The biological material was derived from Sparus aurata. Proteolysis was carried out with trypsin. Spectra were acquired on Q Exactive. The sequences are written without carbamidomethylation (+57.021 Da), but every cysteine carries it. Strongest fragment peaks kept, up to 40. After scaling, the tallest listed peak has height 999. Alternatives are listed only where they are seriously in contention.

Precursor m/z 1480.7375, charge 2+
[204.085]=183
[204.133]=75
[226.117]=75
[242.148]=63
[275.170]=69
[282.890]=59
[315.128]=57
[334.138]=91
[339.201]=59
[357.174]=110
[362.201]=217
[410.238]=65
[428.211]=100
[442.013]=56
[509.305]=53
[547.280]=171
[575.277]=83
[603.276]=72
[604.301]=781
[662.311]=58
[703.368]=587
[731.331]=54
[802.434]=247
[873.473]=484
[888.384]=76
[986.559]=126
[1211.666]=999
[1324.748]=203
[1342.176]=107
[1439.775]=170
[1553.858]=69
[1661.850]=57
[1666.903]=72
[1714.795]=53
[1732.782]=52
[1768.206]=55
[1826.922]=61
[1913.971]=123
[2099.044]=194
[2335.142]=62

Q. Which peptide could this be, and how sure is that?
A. LQDAFSSIGQSCNLDLPQIAVVGGQSAGK (99%)

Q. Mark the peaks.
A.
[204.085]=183 unknown
[204.133]=75 y2+
[226.117]=75 int. PQ
[242.148]=63 b2+
[275.170]=69 y3+
[282.890]=59 unknown
[315.128]=57 int. QDA
[334.138]=91 int. DAF
[339.201]=59 int. LPQ
[357.174]=110 b3+
[362.201]=217 y4+
[410.238]=65 int. PQIA
[428.211]=100 b4+
[442.013]=56 unknown
[509.305]=53 int. PQIAV
[547.280]=171 y6+
[575.277]=83 b5+
[603.276]=72 unknown
[604.301]=781 y7+
[662.311]=58 b6+
[703.368]=587 y8+
[731.331]=54 b7-H2O+
[802.434]=247 y9+
[873.473]=484 y10+
[888.384]=76 unknown
[986.559]=126 y11+
[1211.666]=999 y13+
[1324.748]=203 y14+
[1342.176]=107 unknown
[1439.775]=170 y15+
[1553.858]=69 unknown
[1661.850]=57 unknown
[1666.903]=72 y17+
[1714.795]=53 unknown
[1732.782]=52 b16-NH3+
[1768.206]=55 unknown
[1826.922]=61 y18+
[1913.971]=123 y19+
[2099.044]=194 y21+
[2335.142]=62 unknown

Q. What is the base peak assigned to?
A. The peak at m/z 1211.666 is the ion y13+, which here means the last 13 residues (PQIAVVGGQSAGK), charge 1+.

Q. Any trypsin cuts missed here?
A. There are none.

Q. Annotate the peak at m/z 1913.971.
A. The identity of the m/z 1913.971 peak is y19+: the last 19 residues (SCNLDLPQIAVVGGQSAGK), charge 1+.

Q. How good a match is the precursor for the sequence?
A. Using the theoretical m/z of 1480.7427, one obtains an error of -3.5 ppm.